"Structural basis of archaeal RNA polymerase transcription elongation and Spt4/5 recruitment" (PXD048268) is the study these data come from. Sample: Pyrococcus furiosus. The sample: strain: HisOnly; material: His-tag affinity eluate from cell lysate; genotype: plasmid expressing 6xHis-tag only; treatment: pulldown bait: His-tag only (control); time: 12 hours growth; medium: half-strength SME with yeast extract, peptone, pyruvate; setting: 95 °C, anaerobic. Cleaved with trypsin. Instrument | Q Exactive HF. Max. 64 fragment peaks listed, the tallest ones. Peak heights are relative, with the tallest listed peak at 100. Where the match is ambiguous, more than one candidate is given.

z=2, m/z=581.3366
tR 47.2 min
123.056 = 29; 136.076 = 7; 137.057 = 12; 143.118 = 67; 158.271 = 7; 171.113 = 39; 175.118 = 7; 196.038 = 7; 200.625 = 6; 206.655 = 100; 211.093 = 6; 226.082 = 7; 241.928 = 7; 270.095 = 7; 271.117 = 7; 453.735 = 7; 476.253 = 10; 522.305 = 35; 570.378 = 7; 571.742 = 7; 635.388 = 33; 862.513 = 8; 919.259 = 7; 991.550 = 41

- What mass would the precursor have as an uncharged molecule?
  Result 1160.659 Da; calc: (m/z − 1.00728) × 2.

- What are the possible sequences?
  {"AVENLISIFR": "99%"}

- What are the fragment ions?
  175.118,y1
522.305,y4
635.388,y5
862.513,y7
991.550,y8
171.113,b2
143.118,a2